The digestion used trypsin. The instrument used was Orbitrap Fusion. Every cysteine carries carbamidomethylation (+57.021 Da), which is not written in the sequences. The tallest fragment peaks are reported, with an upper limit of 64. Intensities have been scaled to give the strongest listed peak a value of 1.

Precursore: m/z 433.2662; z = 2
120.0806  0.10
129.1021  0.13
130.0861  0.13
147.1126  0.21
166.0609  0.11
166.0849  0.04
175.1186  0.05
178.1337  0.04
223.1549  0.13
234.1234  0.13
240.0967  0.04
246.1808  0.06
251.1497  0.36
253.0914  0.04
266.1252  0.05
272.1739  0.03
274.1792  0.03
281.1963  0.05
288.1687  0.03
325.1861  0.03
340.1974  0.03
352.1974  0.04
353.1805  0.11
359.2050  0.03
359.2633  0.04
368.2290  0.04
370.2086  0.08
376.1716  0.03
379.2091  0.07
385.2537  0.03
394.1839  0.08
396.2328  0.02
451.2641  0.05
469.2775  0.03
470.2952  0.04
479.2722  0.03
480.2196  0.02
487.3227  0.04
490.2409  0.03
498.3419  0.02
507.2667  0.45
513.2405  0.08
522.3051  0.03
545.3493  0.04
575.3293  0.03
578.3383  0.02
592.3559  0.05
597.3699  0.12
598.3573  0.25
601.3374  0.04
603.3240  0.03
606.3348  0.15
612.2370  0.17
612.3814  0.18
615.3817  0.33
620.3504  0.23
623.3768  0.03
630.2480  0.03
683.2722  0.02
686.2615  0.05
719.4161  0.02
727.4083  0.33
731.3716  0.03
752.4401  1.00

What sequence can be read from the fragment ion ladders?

Taking the precursor at m/z 433.2662 with its charge of 2+, we get a neutral mass of 864.518 Da.

y ions in order from the C-terminus, measured from water plus a proton (19.018):
y1 147.1126: +128.0948 = K
y2 246.1808: +99.0682 = V
y3 359.2633: +113.0825 = L/I
y4 487.3227: +128.0594 = Q
y5 615.3817: +128.0590 = Q
y6 752.4401: +137.0584 = H
The gap from the last y ion to the whole peptide (MH+) is 113.09, which corresponds to L/I

b series read N-terminus first; origin at a proton (1.007):
b2 251.1497: +250.1424 = a gap that fits H + L/I (order open)
b3 379.2091: +128.0594 = Q
b4 507.2667: +128.0576 = Q
b5 620.3504: +113.0837 = L/I
b6 719.4161: +99.0657 = V
The whole peptide (MH+ - H2O) lies 128.10 above the last b ion, matching K

The match is the peptide LHQQLVK. Its calculated mass is 864.518 Da. Telling L from I takes more than these masses.

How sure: 0.99
Fragment matches: 129.1021: y1-H2O, 130.0861: y1-NH3, 147.1126: y1, 223.1549: a2, 246.1808: y2, 251.1497: b2, 266.1252: internal HQ, 359.2633: y3, 370.2086: internal QQL, 379.2091: b3, 394.1839: internal HQQ, 469.2775: internal QQLV, 470.2952: y4-NH3, 479.2722: a4, 487.3227: y4, 490.2409: b4-NH3, 507.2667: b4, 592.3559: a5, 598.3573: y5-NH3, 603.3240: b5-NH3, 615.3817: y5, 620.3504: b5, 719.4161: b6, 752.4401: y6